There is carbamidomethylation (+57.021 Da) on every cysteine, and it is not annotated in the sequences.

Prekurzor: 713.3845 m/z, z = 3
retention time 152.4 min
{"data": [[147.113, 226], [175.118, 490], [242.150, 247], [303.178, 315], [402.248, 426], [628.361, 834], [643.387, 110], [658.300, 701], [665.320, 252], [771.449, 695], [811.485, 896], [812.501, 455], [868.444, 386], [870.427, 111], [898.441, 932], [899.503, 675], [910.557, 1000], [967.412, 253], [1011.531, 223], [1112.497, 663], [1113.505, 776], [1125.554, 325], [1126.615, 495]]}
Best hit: RQQLQDEIGGLQQQLVQR with an M+1 precursor
ID confidence: 90%
Not ruled out: none close
PTMs: none
Chemical formula: C89H153N31O30
Calculated mass: 2136.1400 Da
Neutral mass: 2137.132 Da (M+1 peak)
Order not shown by the fragments: R1-E7, Q14-L15
Marked peaks:
175.118 → y1
303.178 → y2
402.248 → y3
643.387 → y5
771.449 → y6
899.503 → y7
1126.615 → y10
898.441 → b7
1011.531 → b8
1125.554 → b10
868.444 → b15++
242.150 → internal-QL

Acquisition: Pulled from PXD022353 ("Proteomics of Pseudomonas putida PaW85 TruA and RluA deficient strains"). Organism(s): Pseudomonas putida KT2440. Conditions of this sample: strain: PaW85 (KT2440 isogenic); material: whole cells; genotype: rluA deletion; medium: M9 glucose + casamino acids; time: mid-log phase. The digest was prepared with trypsin. Acquisition was done on LTQ Orbitrap XL.